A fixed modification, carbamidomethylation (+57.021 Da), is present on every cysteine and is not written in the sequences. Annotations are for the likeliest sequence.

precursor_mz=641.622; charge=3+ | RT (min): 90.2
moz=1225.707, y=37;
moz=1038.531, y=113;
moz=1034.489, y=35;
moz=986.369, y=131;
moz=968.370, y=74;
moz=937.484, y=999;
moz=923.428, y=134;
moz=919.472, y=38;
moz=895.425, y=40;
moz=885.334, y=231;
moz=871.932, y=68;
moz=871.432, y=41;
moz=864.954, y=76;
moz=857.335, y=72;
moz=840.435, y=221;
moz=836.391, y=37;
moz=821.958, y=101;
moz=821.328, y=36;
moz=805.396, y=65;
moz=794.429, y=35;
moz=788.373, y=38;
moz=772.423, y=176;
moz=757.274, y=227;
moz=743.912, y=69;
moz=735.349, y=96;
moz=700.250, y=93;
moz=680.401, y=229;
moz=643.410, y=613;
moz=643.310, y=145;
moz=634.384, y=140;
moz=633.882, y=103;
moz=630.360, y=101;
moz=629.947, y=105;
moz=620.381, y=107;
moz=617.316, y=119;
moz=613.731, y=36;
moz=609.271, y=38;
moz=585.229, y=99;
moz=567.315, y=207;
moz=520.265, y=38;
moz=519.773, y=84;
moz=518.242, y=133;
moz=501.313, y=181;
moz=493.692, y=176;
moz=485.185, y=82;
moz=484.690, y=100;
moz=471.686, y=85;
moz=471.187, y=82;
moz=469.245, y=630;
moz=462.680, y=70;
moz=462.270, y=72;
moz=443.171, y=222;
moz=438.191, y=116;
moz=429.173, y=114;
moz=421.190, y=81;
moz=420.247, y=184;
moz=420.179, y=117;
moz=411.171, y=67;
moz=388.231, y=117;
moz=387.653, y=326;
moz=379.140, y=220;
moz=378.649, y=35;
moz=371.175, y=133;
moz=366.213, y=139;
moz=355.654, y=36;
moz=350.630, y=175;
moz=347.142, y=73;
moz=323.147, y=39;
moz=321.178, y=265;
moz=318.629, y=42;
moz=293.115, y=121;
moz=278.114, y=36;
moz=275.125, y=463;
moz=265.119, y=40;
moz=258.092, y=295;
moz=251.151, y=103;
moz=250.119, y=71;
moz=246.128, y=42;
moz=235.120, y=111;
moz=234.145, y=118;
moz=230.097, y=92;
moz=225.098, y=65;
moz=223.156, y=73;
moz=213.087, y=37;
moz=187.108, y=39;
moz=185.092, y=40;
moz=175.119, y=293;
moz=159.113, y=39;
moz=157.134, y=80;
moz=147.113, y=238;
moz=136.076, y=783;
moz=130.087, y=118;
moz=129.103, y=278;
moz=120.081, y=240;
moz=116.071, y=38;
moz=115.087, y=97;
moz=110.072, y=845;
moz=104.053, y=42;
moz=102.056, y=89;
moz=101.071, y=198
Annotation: y1 = 147.113, y2 = 234.145, y3 = 321.178, y4 = 420.247, y5 = 567.315, y6 = 680.401, y7 = 840.435, y8 = 937.484, y8^2 = 469.245, y9 = 1038.531, y9^2 = 519.773, b2 = 275.125, b3 = 438.191, b4 = 585.229, b4^2 = 293.115, b5 = 700.250, b5^2 = 350.630, b6 = 757.274, b6^2 = 379.140, b7 = 885.334, b7^2 = 443.171, b8 = 986.369, b8^2 = 493.692, y1-H2O = 129.103, y1-NH3 = 130.087, y8-H2O = 919.472, b3-H2O = 420.179, b7-CH4SO = 821.328, b8-H2O = 968.370, b8-H2O^2 = 484.690, b8-NH3^2 = 485.185, b10-NH3^2 = 613.731, a7 = 857.335, internal VS-CO = 159.113, internal VS = 187.108, internal PC-CO = 230.097, internal PC = 258.092, internal PCL = 371.175, internal CLF = 421.190, internal PCLF = 518.242, internal PCLFV = 617.316, imm. Q = 101.071, imm. M = 104.053, imm. H = 110.072, imm. F = 120.081, imm. Y = 136.076
Candidates, best first:
* HHYM(+15.99)DGQTPCLFVSSK, probability 99%
Modified residues: oxidation on M4
Calculated mass: 1921.8451 Da
Matched intensity: 65%
Species: Homo sapiens
Stretches of unproven order: none

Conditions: Biological source: Homo sapiens. The sample: material: cells; extract: HLA class I bound peptides (immunoprecipitation); fraction: SCX fraction 3. The technique used to fragment the peptides was HCD.